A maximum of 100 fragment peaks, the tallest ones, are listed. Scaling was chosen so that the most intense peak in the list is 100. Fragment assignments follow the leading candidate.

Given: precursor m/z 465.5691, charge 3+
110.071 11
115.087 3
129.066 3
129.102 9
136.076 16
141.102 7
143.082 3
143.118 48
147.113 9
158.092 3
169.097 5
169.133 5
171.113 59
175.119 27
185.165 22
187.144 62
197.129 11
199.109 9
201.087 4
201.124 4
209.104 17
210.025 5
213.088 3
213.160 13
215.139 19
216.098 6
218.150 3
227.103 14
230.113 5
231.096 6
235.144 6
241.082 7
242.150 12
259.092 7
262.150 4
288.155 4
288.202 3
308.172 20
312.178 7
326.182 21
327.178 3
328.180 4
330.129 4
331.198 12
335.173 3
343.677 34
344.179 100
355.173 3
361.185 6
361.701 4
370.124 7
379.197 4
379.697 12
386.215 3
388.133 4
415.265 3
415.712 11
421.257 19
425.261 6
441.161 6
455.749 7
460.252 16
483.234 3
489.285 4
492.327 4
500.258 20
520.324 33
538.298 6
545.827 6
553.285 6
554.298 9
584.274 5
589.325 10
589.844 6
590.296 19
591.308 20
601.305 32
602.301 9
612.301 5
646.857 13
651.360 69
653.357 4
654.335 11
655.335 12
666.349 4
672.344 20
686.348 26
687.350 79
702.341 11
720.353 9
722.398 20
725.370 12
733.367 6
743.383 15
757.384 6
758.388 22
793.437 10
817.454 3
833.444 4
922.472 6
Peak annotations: {"y1+": 175.119, "y2+": 312.178, "y3+": 425.261, "y4+": 554.298, "y5+": 651.360, "y5++": 326.182, "y6+": 722.398, "y6++": 361.701, "y7+": 793.437, "y8+": 922.472, "b2+": 215.139, "b3+": 344.179, "y1-NH3+": 158.092, "b2-H2O+": 197.129, "a2+": 187.144, "int EEA": 330.129, "int EEE-H2O": 370.124, "int EEE": 388.133, "H immonium": 110.071}
Best match: TIEEEAAPEIHR - 99%
Chemical formula: C59H95N17O22 | Theoretical neutral mass: 1393.6838 Da | Precursor mass error: +1.2 ppm | Explained intensity: 30% | Cleavages seen: 10 of 11 | Residues the ladder does not order: T1-I2
Another precursor seems to contribute: GLAPEVADR, 2+, precursor 464.25. Ions: b2+ 171.113, b3+ 242.150, y3+ 361.185, y4+ 460.252, y6+ 686.348, y7+ 757.384

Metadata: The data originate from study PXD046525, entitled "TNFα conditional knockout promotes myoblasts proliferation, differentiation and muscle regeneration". Sample source (organism): Mus musculus. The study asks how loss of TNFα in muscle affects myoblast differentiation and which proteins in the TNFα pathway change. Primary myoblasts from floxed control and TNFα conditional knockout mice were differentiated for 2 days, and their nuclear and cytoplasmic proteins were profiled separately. Sample conditions: material: primary myoblasts; genotype: floxed control (Tnf flox); time: 2 days differentiation; extract: cytoplasmic protein fraction. The enzyme used for digestion was trypsin. For these measurements the instrument was Orbitrap Exploris 480 and fragmentation was done by HCD.